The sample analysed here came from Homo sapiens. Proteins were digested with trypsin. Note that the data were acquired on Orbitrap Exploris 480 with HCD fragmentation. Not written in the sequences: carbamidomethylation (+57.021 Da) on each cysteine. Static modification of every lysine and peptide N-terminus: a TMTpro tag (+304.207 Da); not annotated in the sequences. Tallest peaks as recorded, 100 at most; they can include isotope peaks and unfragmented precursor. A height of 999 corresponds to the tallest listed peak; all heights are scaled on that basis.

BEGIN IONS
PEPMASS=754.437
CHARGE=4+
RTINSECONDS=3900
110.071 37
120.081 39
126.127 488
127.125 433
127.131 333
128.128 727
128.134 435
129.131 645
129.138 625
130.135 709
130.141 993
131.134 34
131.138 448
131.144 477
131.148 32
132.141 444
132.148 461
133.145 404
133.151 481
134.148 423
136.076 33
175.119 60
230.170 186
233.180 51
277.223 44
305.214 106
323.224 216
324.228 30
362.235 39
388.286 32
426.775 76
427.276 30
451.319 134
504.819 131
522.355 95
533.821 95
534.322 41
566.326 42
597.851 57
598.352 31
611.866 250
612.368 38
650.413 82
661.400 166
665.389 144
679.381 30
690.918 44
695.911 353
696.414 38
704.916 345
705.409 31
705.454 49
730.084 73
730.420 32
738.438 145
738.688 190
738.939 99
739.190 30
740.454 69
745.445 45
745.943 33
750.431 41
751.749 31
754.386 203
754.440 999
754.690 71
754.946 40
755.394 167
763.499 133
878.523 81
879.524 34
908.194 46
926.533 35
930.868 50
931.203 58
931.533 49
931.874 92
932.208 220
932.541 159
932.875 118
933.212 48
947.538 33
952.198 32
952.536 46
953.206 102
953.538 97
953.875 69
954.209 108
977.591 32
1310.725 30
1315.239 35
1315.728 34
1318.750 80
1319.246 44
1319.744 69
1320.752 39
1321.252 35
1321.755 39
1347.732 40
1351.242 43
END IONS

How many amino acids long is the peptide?
16 residues in total.

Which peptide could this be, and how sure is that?
KDVDGAYM[+15.9949]TKVDLQAK - very high, 99%

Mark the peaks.
ion	m/z
y1	451.319
y2	522.355
y3	650.413
y4	763.499
y5	878.523
y6	977.591
y7^2	705.454
b2^2	426.775
b4^2	533.821
b6^2	597.851
b7^2	679.381
precursor-64^4	738.438
precursor^4	754.440
immonium Y	136.076
cleaved tag	305.214
tag reporter	126.127
tag reporter	127.125
tag reporter	127.131
tag reporter	128.128
tag reporter	128.134
tag reporter	129.131
tag reporter	129.138
tag reporter	130.135
tag reporter	130.141
tag reporter	131.134
tag reporter	131.138
tag reporter	131.144
tag reporter	131.148
tag reporter	132.141
tag reporter	132.148
tag reporter	133.145
tag reporter	133.151
tag reporter	134.148
b2^2 iso1	427.276
b4^2 iso1	534.322
b6^2 iso1	598.352
precursor-64^4 iso1	738.688
precursor-64^4 iso2	738.939
precursor-64^4 iso3	739.190
precursor^4 iso1	754.690
precursor^4 iso2	754.946
y5 iso1	879.524